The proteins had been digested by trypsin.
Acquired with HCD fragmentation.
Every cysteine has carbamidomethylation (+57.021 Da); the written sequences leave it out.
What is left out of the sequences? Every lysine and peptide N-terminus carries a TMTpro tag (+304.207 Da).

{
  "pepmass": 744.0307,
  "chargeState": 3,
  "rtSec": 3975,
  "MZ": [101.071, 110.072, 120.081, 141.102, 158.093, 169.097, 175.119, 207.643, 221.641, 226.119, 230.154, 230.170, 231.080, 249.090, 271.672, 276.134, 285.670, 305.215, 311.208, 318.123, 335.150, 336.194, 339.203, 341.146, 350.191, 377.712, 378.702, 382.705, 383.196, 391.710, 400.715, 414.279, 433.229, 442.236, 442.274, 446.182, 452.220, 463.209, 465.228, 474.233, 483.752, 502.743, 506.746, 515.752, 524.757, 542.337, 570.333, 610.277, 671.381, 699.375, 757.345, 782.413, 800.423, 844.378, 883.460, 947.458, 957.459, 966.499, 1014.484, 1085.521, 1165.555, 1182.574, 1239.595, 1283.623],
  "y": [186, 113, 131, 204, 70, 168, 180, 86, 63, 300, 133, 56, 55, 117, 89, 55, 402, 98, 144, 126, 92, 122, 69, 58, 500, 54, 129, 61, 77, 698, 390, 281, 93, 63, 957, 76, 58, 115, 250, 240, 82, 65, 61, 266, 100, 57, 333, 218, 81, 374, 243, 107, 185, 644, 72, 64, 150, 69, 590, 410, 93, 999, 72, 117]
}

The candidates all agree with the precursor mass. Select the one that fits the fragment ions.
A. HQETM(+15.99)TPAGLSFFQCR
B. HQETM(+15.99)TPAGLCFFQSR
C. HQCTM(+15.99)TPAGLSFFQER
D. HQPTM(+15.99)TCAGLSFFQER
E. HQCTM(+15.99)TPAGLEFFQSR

(A)

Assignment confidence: 0.99
Peak identities: 1182.574: y10, 442.274: b1, 391.710: b4-H2O++, 844.378: y6, 1014.484: y8, 350.191: b3++, 1085.521: y9, 285.670: b2++, 400.715: b4++, 699.375: b3, 570.333: b2, 226.119: internal PAG, 414.279: a1, 515.752: b6-H2O++, 465.228: b5-H2O++, 757.345: y5, 474.233: b5++, 610.277: y4, 141.102: internal PA-CO, 101.071: immonium Q, 800.423: b4, 175.119: y1, 169.097: internal PA, 957.459: y7, 120.081: immonium F, 318.123: y2-NH3, 249.090: internal TM(+15.99), 1283.623: y11, 463.209: y3, 110.072: immonium H, 782.413: b4-H2O, 524.757: b6++, 305.215: intact tag, 1165.555: y10-NH3, 335.150: y2, 671.381: a3, 446.182: y3-NH3, 883.460: b5-CH4SO, 158.093: y1-NH3, 339.203: internal PAGL, 947.458: b5, 221.641: b1++, 542.337: a2, 276.134: internal FQ, 231.080: internal TM(+15.99)-H2O